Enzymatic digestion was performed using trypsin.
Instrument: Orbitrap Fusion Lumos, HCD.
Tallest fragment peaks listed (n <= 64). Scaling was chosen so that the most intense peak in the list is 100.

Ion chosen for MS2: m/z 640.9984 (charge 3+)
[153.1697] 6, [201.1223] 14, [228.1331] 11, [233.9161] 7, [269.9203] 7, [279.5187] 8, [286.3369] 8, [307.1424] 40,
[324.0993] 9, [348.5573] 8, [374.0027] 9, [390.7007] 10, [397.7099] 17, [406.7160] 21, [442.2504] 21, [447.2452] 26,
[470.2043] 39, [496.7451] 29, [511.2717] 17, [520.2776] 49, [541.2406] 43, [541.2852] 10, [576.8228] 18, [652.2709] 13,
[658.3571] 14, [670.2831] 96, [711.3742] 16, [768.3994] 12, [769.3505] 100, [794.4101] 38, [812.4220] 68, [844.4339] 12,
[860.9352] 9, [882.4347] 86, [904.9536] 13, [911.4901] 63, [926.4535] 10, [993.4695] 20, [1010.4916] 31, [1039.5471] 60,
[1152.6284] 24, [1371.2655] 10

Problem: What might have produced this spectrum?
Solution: LSGRPEATVQLVEQYCK
Posterior probability: 99%

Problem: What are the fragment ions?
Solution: 541.2406 y4; 670.2831 y5; 769.3505 y6; 882.4347 y7; 1010.4916 y8; 860.9352 y15++; 201.1223 b2; 711.3742 b7; 812.4220 b8; 406.7160 b8++; 911.4901 b9; 1039.5471 b10; 520.2776 b10++; 1152.6284 b11; 576.8228 b11++; 652.2709 y5-H2O; 993.4695 y8-NH3; 496.7451 y8-H2O++; 794.4101 b8-H2O; 397.7099 b8-H2O++; 447.2452 b9-H2O++; 511.2717 b10-H2O++; 228.1331 VQ internal

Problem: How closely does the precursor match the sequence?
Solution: With a calculated m/z of 640.9998, the error comes to -2.1 ppm.

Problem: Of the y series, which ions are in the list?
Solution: y4, y5, y6, y7, y8 and y15.